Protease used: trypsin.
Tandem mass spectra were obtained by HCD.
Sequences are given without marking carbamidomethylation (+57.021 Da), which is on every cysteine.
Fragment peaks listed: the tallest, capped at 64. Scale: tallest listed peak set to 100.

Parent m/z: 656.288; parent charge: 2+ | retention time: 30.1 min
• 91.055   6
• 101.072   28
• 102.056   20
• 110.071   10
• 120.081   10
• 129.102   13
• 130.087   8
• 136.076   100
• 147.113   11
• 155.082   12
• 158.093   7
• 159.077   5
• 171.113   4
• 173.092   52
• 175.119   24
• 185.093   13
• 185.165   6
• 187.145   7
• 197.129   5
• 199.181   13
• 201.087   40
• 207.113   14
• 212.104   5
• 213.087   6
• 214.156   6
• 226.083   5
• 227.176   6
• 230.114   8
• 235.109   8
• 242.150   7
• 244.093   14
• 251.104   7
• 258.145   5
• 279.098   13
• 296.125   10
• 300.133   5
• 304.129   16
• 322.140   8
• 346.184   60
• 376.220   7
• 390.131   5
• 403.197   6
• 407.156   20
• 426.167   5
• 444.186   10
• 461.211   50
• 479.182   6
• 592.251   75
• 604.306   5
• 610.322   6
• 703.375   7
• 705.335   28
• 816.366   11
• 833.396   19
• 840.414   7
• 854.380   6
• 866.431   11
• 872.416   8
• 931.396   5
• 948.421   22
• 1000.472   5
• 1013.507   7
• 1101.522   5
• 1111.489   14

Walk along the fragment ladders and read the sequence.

Taking the precursor at m/z 656.288 with its charge of 2+, we get a neutral mass of 1310.561 Da.

Here is the y series, read from the C-terminus and starting from water plus a proton (19.018):
y1 175.119: +156.101 = R
y3 346.184: +171.065 = maybe G + N; order not shown
y4 461.211: +115.027 = a gap consistent with D
y5 592.251: +131.040 = M
y6 705.335: +113.084 = L/I
y7 833.396: +128.061 = Q
y8 948.421: +115.025 = D
y9 1111.489: +163.068 = Y
Step from the final y ion to the whole peptide (MH+): 200.08 = maybe A + E; order not shown

b series, read from the N-terminus, beginning at a proton (1.007):
b2 201.087: +200.080 = maybe A + E; order not shown
b4 479.182: +278.095 = maybe D + Y, or F + M, or M + M(+15.99); order not shown

Result: (200.080 Da)YDQLM(115.027 Da)(171.065 Da)R, incomplete where a mass is shown. Any L could be I.

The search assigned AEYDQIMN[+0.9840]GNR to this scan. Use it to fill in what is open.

Gap 200.080 -> AE (200.080)
Gap 115.027 -> N[+0.9840] (115.027)
Gap 171.065 -> GN (171.064)
The peptide's calculated mass is 1310.556 Da.

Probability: 98%
Ions assigned:
m/z 136.08: immonium Y
m/z 592.25: y5
m/z 346.18: y3
m/z 173.09: a2
m/z 461.21: y4
m/z 201.09: b2
m/z 705.34: y6
m/z 101.07: immonium Q
m/z 175.12: y1
m/z 948.42: y8
m/z 102.06: immonium E
m/z 407.16: internal-YDQ
m/z 833.40: y7
m/z 1111.49: y9
m/z 244.09: internal-DQ
m/z 279.10: internal-YD
m/z 816.37: y7-NH3
m/z 444.19: y4-NH3
m/z 242.15: internal-QI
m/z 251.10: internal-YD-CO
m/z 158.09: y1-NH3
m/z 214.16: internal-QI-CO
m/z 479.18: b4
m/z 931.40: y8-NH3